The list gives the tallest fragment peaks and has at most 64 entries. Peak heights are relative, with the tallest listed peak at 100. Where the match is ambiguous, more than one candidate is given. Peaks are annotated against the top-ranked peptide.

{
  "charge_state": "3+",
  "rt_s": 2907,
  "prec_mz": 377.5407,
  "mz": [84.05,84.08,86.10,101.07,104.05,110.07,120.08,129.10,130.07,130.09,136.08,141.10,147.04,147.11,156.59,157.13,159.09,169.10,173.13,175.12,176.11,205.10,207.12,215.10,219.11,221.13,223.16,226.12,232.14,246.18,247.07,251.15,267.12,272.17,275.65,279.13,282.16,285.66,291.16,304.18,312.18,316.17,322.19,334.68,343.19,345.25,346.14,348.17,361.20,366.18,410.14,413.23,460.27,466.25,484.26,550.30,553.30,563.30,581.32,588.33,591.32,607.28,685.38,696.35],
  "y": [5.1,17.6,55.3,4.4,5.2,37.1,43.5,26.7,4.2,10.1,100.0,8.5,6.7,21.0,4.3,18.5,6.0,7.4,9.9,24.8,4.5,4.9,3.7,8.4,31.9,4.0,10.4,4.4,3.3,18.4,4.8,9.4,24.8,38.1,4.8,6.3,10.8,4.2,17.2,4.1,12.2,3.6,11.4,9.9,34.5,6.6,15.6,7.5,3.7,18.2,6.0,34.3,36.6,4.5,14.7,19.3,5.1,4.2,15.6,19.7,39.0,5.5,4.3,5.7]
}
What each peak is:
ion	m/z
y1 +R	175.12
y2 +H	312.18
y2²⁺	156.59
y3 +T	413.23
y3²⁺	207.12
y4 +A	484.26
y5 +P	581.32
y5²⁺	291.16
y6 +D	696.35
y8³⁺ +HI	316.17
b3 +AIH	322.19
b5 +ID	550.30
b5²⁺	275.65
y4-H2O	466.25
y5-H2O	563.30
y5-H2O²⁺	282.16
b3-H2O	304.18
a2	157.13
internal-HID	366.18
immonium L/I	86.10
immonium H	110.07
Top hit: AIHIDPATHR (99%)
Formula: C49H79N17O14 | Calculated monoisotopic mass: 1129.5992 Da | Precursor mass error: +0.9 ppm | Explained intensity: 33% | Bond coverage: 8 of 9 | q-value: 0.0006 | Protein: Fatty acid synthase (FASN, P49327) | Protein positions: 1054-1063 | Species: Homo sapiens | Precursor neutral mass: 1129.600 Da | Peptide ends: one end was not made by the enzyme

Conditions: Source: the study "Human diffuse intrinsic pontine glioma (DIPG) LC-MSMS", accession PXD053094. The sample analysed here came from Homo sapiens. Experimental condition: material: anti-Flag immunoprecipitate from whole-cell lysate; extract: Flag affinity pull-down, SDS-PAGE gel bands. Enzymatic digestion was performed using trypsin. Acquired on Q Exactive HF with HCD.